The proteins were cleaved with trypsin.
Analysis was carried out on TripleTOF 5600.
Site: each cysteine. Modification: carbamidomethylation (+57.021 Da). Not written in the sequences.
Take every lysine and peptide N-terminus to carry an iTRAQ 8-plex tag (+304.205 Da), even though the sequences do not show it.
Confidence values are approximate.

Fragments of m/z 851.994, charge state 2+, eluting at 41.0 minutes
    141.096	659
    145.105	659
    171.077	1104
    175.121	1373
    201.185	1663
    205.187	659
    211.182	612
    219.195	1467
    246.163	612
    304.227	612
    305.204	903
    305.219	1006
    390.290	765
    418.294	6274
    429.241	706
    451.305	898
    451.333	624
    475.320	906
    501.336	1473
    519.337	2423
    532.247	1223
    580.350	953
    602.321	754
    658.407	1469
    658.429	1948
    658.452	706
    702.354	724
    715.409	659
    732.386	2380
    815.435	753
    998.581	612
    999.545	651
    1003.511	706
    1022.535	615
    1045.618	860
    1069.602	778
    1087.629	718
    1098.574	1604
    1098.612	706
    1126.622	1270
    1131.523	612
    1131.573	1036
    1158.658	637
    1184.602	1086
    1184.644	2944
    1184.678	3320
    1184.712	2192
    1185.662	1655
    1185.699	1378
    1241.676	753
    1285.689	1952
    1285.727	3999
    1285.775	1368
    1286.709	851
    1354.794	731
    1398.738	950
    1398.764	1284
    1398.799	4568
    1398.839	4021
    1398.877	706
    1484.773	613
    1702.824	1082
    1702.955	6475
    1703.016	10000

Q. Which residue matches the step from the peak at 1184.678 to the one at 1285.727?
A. The separation is 101.049, consistent with threonine (T) at residue mass 101.048.

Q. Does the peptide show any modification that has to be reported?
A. No.

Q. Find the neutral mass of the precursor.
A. Computed: 1701.973 Da. Method: (m/z − 1.00728) × 2.

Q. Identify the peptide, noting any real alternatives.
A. LTPNVTDIVSIAR
Estimated probability: 99%

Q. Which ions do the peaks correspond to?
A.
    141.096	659 ?
    145.105	659 ?
    171.077	1104 ?
    175.121	1373 y1
    201.185	1663 ?
    205.187	659 ?
    211.182	612 ?
    219.195	1467 ?
    246.163	612 y2
    304.227	612 ?
    305.204	903 ?
    305.219	1006 ?
    390.290	765 ?
    418.294	6274 b1
    429.241	706 y4-NH3
    451.305	898 ?
    451.333	624 ?
    475.320	906 ?
    501.336	1473 b2-H2O
    519.337	2423 b2
    532.247	1223 ?
    580.350	953 ?
    602.321	754 ?
    658.407	1469 ?
    658.429	1948 y6
    658.452	706 ?
    702.354	724 ?
    715.409	659 ?
    732.386	2380 ?
    815.435	753 ?
    998.581	612 ?
    999.545	651 ?
    1003.511	706 ?
    1022.535	615 ?
    1045.618	860 ?
    1069.602	778 y10-H2O
    1087.629	718 y10
    1098.574	1604 ?
    1098.612	706 ?
    1126.622	1270 ?
    1131.523	612 ?
    1131.573	1036 ?
    1158.658	637 b8
    1184.602	1086 ?
    1184.644	2944 ?
    1184.678	3320 y11
    1184.712	2192 ?
    1185.662	1655 ?
    1185.699	1378 ?
    1241.676	753 ?
    1285.689	1952 ?
    1285.727	3999 y12
    1285.775	1368 ?
    1286.709	851 ?
    1354.794	731 ?
    1398.738	950 ?
    1398.764	1284 ?
    1398.799	4568 ?
    1398.839	4021 ?
    1398.877	706 ?
    1484.773	613 ?
    1702.824	1082 ?
    1702.955	6475 ?
    1703.016	10000 prec

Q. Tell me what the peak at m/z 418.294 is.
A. The ion observed at m/z 418.294 is b1. It represents the first residue (L), charge 1+.

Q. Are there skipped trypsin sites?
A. No, none.